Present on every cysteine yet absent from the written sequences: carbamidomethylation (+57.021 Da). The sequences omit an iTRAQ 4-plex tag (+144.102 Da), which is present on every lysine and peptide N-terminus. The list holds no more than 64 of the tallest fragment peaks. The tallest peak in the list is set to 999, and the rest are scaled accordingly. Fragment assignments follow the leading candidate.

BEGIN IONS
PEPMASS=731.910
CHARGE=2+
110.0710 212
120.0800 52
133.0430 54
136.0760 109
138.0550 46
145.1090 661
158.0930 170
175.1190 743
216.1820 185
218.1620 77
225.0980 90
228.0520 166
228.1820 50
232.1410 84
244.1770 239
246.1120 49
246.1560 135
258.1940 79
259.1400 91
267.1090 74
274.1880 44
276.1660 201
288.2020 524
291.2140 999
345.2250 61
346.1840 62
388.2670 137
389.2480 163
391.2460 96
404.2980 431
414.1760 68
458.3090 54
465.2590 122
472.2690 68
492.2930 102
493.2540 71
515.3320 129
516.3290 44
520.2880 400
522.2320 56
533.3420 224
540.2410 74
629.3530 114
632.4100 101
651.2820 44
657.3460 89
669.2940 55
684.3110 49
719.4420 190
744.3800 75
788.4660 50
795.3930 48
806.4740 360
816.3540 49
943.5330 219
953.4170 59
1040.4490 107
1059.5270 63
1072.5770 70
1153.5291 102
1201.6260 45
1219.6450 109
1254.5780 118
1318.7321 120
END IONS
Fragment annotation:
- 291.21: y1 +K
- 404.30: y2 +L
- 533.34: y3 +E
- 632.41: y4 +V
- 719.44: y5 +S
- 806.47: y6 +S
- 943.53: y7 +H
- 472.27: y7++
- 1072.58: y8 +E
- 1219.65: y9 +F
- 244.18: b1 +V
- 391.25: b2 +F
- 520.29: b3 +E
- 657.35: b4 +H
- 744.38: b5 +S
- 1059.53: b8 +SVE
- 274.19: y1-NH3
- 515.33: y3-H2O
- 788.47: y6-H2O
- 1201.63: y9-H2O
- 216.18: a1
- 492.29: a3
- 629.35: a4
- 225.10: HS internal
- 267.11: EH internal
- 414.18: FEH internal
- 110.07: imm. H
- 120.08: imm. F
- 145.11: intact tag
Sequences that fit:
1. VFEHSSVELK (confidence 99%)
Modifications: only the fixed ones | Chemical formula: C61[13C]6H107N15[15N]2O19 | Share of listed intensity explained: 57% | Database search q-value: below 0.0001 | Organism: Mus musculus | Measured neutral mass: 1461.805 Da

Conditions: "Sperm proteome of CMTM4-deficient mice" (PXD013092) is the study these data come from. Sample from Mus musculus. Sample details: material: sperm; itraq mix: Cmtm4 knockout and wild type. Proteins were cut into peptides with trypsin. Acquired on Q Exactive.